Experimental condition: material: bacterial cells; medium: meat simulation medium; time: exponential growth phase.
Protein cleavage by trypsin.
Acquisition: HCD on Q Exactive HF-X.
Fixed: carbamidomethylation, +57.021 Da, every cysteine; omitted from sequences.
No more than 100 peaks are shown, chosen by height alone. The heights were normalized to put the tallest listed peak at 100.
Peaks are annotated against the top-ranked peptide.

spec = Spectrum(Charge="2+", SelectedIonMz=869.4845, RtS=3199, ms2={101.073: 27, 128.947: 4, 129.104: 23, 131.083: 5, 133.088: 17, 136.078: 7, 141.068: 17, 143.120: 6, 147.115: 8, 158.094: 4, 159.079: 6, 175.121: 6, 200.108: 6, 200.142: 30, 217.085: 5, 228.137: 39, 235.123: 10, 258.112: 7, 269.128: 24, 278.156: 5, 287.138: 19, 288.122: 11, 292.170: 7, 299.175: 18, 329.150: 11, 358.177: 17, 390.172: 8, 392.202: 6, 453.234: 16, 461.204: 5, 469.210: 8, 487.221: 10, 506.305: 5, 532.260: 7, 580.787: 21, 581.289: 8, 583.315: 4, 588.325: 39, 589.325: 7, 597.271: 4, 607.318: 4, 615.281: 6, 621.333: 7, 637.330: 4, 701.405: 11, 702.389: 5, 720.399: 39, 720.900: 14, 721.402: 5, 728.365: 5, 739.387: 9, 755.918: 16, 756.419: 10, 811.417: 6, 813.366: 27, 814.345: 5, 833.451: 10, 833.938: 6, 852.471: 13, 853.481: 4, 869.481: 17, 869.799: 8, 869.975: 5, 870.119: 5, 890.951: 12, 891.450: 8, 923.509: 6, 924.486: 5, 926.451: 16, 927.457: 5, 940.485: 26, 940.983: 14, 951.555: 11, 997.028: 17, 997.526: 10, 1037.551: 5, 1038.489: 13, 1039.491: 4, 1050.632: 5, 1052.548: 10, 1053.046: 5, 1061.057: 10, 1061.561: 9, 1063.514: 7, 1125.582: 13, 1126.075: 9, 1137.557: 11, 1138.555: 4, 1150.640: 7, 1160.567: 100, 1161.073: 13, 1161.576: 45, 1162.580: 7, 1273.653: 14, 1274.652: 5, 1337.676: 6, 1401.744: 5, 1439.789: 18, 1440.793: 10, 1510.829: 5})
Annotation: 147.115 is y1+ +K | 278.156 is y2+ +M | 392.202 is y3+ +N | 588.325 is y5+ +PV | 701.405 is y6+ +I | 951.555 is y8+ +HL | 1050.632 is y9+ +V | 1439.789 is y12+ +PYE | 720.399 is y12++ | 1510.829 is y13+ +A | 755.918 is y13++ | 228.137 is b2+ +NI | 299.175 is b3+ +A | 1037.551 is b9+ | 1150.640 is b10+ +I | 129.104 is y1-H2O+ | 200.142 is a2+ | 869.481 is precursor++ | 390.172 is int PYE | 739.387 is int PYEVHL | 136.078 is imm. Y | 589.325 is y5+ iso1 | 720.900 is y12++ iso1 | 721.402 is y12++ iso2 | 756.419 is y13++ iso1 | 869.975 is precursor++ iso1 | 1440.793 is y12+ iso1
Call: NIAPYEVHLIPVNMK (confidence 99%)
Modifications: none | Calculated monoisotopic mass: 1736.9284 Da | Share of listed intensity explained: 31% | Bond coverage: 9 of 14 | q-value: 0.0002 | Organism: Carnobacterium maltaromaticum | Precursor neutral mass: 1736.954 Da
Probable co-eluting peptide: GTQAEQIVDTYKIPHISTGDMFR, 3+, precursor 869.78. Ions: 159.079 is b2+ | 175.121 is y1+ | 287.138 is b3+ | 358.177 is b4+ | 453.234 is y3+ | 487.221 is b5+ | 615.281 is b6+ | 728.365 is b7+ | 813.366 is y7+ | 926.451 is y8+ | 1063.514 is y9+ | 1160.567 is y10+ | 1273.653 is y11+ | 1401.744 is y12+